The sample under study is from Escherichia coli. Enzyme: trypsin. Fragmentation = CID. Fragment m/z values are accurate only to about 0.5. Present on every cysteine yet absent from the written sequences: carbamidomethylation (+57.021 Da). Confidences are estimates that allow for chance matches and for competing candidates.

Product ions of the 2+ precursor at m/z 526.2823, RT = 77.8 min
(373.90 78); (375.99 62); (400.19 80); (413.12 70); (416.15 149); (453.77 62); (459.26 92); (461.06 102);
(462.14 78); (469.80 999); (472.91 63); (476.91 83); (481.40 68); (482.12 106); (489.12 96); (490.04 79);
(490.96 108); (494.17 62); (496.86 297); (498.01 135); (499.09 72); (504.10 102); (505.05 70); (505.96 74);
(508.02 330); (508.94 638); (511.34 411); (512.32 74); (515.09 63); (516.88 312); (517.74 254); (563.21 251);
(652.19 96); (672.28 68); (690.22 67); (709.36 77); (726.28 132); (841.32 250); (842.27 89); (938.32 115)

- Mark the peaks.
  416.15 -> y4; 469.80 -> y8^2; 489.12 -> b4; 516.88 -> prec-H2O^2; 563.21 -> y5; 690.22 -> b6-NH3; 709.36 -> y6-NH3; 726.28 -> y6; 841.32 -> y7; 842.27 -> y7 iso1; 938.32 -> y8

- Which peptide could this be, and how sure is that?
  LPDYFAIGR (99%)

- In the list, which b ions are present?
  b4.